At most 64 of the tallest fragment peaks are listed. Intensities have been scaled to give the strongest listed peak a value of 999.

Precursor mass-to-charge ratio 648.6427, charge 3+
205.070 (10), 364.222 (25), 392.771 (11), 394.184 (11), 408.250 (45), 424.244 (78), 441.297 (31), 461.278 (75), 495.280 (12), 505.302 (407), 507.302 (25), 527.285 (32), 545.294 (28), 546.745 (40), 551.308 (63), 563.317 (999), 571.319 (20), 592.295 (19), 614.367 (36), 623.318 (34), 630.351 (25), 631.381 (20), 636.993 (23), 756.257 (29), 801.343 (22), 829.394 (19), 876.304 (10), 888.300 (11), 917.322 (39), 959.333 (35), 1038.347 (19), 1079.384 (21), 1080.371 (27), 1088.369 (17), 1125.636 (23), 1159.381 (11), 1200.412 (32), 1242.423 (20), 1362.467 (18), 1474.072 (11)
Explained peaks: 571.319 = y5
Suggested sequence: RDANNQM[Oxidation]GVNWAGPIER (prob. 45%)

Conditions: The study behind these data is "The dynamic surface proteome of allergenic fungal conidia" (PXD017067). Conditions of this sample: material: resting conidia. Protease used: trypsin. The mass spectrometer was Q Exactive.